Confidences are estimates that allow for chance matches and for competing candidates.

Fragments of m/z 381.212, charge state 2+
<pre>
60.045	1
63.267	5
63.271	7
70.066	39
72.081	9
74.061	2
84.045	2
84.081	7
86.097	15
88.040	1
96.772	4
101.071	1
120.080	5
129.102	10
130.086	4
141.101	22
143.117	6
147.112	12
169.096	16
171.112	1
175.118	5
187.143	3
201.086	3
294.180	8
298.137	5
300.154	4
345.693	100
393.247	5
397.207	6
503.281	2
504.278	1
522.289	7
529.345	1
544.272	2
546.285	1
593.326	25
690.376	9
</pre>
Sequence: APAEVFK
Probability: 99%
Molecular formula: C36H56N8O10
Calculated mass: 760.4119 Da
Share of listed intensity explained: 85%
Bonds covered: 6 of 6
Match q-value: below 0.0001
Measured neutral mass: 760.409 Da
Order not shown by the fragments: none
Annotation: 345.69: y6^2, 70.07: imm(P), 593.33: y5, 141.10: a2, 169.10: b2, 147.11: y1, 129.10: y1-18, 690.38: y6, 72.08: imm(V), 294.18: y2, 522.29: y4, 84.08: imm(K-17), 397.21: int. PAEV, 393.25: y3, 298.14: int. PAE, 120.08: imm(F), 130.09: y1-17, 300.15: int. AEV, 201.09: int. AE, 544.27: int. PAEVF, 84.05: imm(E-18), 504.28: y4-18

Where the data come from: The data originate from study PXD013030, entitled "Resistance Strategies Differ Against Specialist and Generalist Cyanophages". Recorded for this sample: organism: Synechococcus; treatment: cyanophage infection. Proteolysis was carried out with trypsin. Precursors were fragmented using HCD; instrument: Q Exactive.